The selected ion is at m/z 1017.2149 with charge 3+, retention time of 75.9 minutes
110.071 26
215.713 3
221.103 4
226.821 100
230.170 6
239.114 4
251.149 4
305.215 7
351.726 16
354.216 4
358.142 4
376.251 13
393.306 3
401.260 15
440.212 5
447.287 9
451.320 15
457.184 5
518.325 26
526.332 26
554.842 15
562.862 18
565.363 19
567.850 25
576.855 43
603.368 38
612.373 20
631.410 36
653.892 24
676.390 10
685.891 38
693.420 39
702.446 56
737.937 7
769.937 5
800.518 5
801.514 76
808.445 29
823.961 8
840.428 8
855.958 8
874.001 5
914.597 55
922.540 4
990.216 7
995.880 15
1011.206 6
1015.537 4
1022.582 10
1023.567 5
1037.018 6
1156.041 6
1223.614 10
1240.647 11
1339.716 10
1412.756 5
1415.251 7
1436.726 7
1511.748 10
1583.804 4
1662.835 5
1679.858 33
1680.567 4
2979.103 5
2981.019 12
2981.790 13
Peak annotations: 451.320 -> y1 +K(tmtpro); 565.363 -> y2 +N; 693.420 -> y3 +Q; 808.445 -> y4 +D; 1022.582 -> y6 +TI; 1240.647 -> y7 +W(diox); 1339.716 -> y8 +V; 1679.858 -> y12; 840.428 -> y12 2+; 376.251 -> b1 +(tmtpro)-A; 447.287 -> b2 +A; 518.325 -> b3 +A; 631.410 -> b4 +I; 702.446 -> b5 +A; 801.514 -> b6 +V; 914.597 -> b7 +I; 526.332 -> b8 2+ +H; 576.855 -> b9 2+ +T; 612.373 -> b10 2+ +A; 685.891 -> b11 2+ +M(ox); 769.937 -> b13 2+ +PA; 855.958 -> b15 2+ +GD; 676.390 -> y3-NH3; 1223.614 -> y7-NH3; 1436.726 -> y9-H2O; 1662.835 -> y12-NH3; 567.850 -> b9-H2O 2+; 603.368 -> b10-H2O 2+; 995.880 -> prec-CH4SO 3+; 1011.206 -> prec-H2O 3+; 221.103 -> int HT-H2O; 239.114 -> int HT; 251.149 -> int IH; 440.212 -> int PAGDV; 457.184 -> int HTAM(ox); 110.071 -> immonium H; 305.215 -> cleaved tag
Proposed peptides:
1. (tmtpro)-AAAIAVIHTAM(ox)PAGDVW(diox)TIDQNK(tmtpro), fairly confident
Elemental formula: C122[13C]14H219N31[15N]4O41S; Calculated mass: 3048.6200 Da; Error: +1.0 ppm; Matched intensity: 70%; Bonds covered: 19 of 22; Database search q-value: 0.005; Species: Bdellovibrio bacteriovorus; Neutral mass: 3048.623 Da; Order taken from the database: P12-A13, G14-D15, T18-I19

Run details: The enzyme used for digestion was trypsin. Tandem mass spectra were obtained on Orbitrap Fusion Lumos.